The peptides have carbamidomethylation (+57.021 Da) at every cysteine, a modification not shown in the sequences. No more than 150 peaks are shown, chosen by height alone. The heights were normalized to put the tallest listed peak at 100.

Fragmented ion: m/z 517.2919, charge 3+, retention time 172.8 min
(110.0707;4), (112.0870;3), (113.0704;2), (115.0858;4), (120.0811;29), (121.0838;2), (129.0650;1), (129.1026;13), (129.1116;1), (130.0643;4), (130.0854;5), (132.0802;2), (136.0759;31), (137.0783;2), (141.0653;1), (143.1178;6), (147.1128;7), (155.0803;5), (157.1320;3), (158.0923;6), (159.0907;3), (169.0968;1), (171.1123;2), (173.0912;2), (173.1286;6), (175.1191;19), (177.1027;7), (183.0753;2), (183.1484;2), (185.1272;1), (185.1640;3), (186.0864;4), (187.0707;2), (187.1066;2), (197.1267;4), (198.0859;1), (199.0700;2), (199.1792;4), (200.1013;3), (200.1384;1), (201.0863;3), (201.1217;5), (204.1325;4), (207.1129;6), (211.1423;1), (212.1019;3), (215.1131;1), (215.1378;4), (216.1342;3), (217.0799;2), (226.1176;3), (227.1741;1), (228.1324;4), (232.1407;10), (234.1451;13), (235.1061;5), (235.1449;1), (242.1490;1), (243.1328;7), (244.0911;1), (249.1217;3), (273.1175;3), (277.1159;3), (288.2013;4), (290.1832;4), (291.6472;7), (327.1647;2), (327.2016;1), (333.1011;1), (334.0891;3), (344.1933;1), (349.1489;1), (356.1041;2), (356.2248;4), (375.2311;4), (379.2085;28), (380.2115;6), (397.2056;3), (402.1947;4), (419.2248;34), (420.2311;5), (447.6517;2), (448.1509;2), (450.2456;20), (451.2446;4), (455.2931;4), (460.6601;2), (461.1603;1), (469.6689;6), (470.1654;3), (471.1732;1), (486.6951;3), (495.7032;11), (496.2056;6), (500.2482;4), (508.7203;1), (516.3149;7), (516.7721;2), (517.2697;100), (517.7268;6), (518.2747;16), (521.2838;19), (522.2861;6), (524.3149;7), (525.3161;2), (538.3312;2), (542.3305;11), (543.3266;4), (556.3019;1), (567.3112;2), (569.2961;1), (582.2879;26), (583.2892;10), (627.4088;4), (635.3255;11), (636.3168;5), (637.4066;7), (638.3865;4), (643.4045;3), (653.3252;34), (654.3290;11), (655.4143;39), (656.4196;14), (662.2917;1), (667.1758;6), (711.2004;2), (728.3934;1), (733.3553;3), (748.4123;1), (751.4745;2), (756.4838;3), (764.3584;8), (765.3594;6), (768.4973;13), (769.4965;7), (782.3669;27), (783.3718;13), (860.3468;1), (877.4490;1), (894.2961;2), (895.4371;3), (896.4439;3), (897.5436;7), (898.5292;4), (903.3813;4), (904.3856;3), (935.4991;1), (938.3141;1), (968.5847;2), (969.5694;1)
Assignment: KNIVSLLEAYGQSK [99%]
PTMs: none | Molecular formula: C69H116N18O22 | Monoisotopic mass: 1548.8512 Da | Precursor mass error: +1.7 ppm | Cleavages seen: 10 of 13 | Neutral mass: 1548.854 Da | Residues whose order the peaks leave open: K1-I3, G11-Q12
Marked peaks: 147.1128 -> y1; 234.1451 -> y2; 419.2248 -> y4; 582.2879 -> y5; 291.6472 -> y5^2+; 653.3252 -> y6; 327.1647 -> y6^2+; 782.3669 -> y7; 356.2248 -> b3; 455.2931 -> b4; 542.3305 -> b5; 655.4143 -> b6; 768.4973 -> b7; 897.5436 -> b8; 968.5847 -> b9; 129.1026 -> y1-18; 130.0854 -> y1-17; 216.1342 -> y2-18; 344.1933 -> y3-18; 173.0912 -> y3-17^2+; 402.1947 -> y4-17; 764.3584 -> y7-18; 877.4490 -> y8-18; 226.1176 -> b2-17; 113.0704 -> b2-18^2+; 524.3149 -> b5-18; 637.4066 -> b6-18; 638.3865 -> b6-17; 751.4745 -> b7-17; 158.0923 -> int(GQ-28); 169.0968 -> int(VS-18); 173.1286 -> int(SL-28); 183.0753 -> int(EA-18); 186.0864 -> int(GQ); 187.1066 -> int(VS); 199.1792 -> int(LL-28); 200.1384 -> int(NI-28); 201.0863 -> int(EA); 201.1217 -> int(SL); 207.1129 -> int(AY-28); 215.1378 -> int(LE-28); 227.1741 -> int(LL); 228.1324 -> int(NI); 235.1061 -> int(AY); 243.1328 -> int(LE); 273.1175 -> int(GQS); 327.2016 -> int(NIV); 349.1489 -> int(YGQ); 136.0759 -> immonium Y; 137.0783 -> immonium Y iso1; 420.2311 -> y4 iso1; 525.3161 -> b5-18 iso1; 583.2892 -> y5 iso1; 654.3290 -> y6 iso1; 656.4196 -> b6 iso1; 765.3594 -> y7-18 iso1; 769.4965 -> b7 iso1; 783.3718 -> y7 iso1

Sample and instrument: The digest was prepared with trypsin. Acquired on Q Exactive with HCD.